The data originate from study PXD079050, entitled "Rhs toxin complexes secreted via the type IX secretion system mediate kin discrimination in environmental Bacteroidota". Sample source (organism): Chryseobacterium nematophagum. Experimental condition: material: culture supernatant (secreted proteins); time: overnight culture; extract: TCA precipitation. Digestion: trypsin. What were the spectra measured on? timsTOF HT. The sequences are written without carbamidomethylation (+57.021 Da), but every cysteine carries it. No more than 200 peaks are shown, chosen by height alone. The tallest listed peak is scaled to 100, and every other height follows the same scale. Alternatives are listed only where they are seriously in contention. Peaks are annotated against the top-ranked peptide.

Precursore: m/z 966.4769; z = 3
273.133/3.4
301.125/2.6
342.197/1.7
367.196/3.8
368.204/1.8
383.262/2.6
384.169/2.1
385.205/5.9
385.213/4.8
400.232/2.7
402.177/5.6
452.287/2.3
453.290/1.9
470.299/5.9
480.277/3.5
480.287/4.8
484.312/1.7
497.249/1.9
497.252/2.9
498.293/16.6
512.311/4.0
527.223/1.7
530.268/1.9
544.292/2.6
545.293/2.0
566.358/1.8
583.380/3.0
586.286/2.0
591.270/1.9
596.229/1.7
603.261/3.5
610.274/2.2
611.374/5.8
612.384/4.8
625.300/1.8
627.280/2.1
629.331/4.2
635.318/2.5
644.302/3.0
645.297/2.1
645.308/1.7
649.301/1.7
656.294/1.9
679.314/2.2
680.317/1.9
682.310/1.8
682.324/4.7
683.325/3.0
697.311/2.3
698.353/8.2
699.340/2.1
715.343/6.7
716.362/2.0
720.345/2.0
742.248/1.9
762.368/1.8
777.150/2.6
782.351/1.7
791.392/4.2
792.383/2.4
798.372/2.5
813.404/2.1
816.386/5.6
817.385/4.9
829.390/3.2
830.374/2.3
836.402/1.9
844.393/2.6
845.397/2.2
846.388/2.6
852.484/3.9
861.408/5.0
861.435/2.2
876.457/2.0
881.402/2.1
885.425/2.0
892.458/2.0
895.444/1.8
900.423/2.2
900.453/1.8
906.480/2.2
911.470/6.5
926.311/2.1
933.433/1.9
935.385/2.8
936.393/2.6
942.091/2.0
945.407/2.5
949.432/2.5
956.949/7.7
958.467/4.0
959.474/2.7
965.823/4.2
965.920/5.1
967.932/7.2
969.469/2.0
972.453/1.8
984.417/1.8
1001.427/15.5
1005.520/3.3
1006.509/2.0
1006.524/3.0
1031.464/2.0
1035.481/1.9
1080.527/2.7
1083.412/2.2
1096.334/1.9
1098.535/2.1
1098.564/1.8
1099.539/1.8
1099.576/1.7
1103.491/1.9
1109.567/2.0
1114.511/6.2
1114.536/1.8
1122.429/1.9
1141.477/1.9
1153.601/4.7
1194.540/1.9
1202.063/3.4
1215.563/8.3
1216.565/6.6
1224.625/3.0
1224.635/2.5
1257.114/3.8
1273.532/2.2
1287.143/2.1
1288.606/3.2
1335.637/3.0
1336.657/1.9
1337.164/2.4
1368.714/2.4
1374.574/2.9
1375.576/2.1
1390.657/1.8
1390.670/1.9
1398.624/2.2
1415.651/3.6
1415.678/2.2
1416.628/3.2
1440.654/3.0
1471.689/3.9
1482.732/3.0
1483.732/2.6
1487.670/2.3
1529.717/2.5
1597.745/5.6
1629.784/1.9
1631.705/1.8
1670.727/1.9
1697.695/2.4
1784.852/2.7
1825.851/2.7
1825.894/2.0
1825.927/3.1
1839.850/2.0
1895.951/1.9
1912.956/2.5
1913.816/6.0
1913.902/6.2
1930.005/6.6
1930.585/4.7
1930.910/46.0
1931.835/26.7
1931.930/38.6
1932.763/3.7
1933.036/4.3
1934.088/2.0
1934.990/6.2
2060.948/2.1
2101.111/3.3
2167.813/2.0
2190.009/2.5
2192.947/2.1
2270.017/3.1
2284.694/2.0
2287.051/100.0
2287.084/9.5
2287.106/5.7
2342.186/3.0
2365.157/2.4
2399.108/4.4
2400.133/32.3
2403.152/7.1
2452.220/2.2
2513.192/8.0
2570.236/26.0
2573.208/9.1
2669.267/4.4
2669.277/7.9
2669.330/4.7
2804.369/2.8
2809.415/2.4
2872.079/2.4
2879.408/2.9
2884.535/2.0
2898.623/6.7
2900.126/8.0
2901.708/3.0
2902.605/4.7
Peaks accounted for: y5 = 698.35, y6 = 861.41, y16 = 2060.95, y17 = 2190.01, y18 = 2287.05, y19 = 2400.13, y20 = 2513.19, y20^2 = 1257.11, y21 = 2570.24, y22 = 2669.28, b4 = 385.21, b5 = 498.29, b6 = 611.37, y6-NH3 = 844.39, y9-H2O^2 = 625.30, y18-NH3 = 2270.02, b4-H2O = 367.20, b5-H2O = 480.28, a5 = 470.30, a6 = 583.38, y6-NH3 iso1 = 845.40
Matches:
1. EVVGIIPEDYVEISSYKDYPYYQK (90%)
Modifications: none
Elemental formula: C136H197N27O43
Theoretical neutral mass: 2896.4059 Da
Precursor error: +1.0 ppm
Matched intensity: 27%
Cleavages seen: 9 of 23
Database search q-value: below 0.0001
Precursor neutral mass: 2896.409 Da
Order not shown by the fragments: E1-V2, D9-D18, P20-K24
Probably co-isolated: NWTIEATIGDFGYNNSK (2+), giving b3 = 402.18, b5 = 644.30, b6 = 715.34, b7 = 816.39, y7 = 829.39, y9 = 1001.43, y10 = 1114.51, y11 = 1215.56, y13 = 1415.65, y15 = 1629.78